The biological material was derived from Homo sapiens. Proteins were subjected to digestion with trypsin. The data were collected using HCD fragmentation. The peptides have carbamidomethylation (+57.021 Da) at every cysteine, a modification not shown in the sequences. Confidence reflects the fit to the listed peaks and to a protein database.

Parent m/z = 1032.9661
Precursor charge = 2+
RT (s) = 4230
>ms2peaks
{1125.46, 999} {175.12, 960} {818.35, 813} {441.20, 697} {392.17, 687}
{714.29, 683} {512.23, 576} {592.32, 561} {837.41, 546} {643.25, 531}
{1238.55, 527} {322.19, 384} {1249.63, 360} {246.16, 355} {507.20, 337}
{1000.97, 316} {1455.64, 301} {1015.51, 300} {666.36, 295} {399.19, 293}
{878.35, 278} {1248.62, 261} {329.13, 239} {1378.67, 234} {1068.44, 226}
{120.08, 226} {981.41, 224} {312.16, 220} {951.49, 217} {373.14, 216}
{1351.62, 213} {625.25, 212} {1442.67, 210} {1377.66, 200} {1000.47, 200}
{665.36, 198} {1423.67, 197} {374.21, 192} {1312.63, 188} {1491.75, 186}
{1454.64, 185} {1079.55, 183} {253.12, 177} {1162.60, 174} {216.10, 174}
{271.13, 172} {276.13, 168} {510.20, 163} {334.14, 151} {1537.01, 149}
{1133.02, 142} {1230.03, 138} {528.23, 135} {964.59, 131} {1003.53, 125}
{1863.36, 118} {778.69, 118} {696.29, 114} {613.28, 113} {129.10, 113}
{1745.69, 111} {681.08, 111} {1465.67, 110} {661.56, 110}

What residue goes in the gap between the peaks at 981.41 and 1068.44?
Observed 87.03, residue mass 87.03, matched to serine (S).

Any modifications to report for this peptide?
Yes: acetylation on the N-terminus.

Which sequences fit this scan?
* [Acetyl]-LDQEDALLGSYPVDDGCR (confidence 99%)

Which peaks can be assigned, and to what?
175.12,y1
392.17,y3
507.20,y4
818.35,y7
981.41,y8
1068.44,y9
1125.46,y10
1238.55,y11
1351.62,y12
271.13,b2
399.19,b3
528.23,b4
643.25,b5
714.29,b6
253.12,b2-18
625.25,b5-18
696.29,b6-18
312.16,internal PVD
373.14,internal DQE

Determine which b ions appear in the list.
b2, b3, b4, b5 and b6.

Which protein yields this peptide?
Tubulin-folding cofactor B (TBCB, Q99426), residues 67 to 84.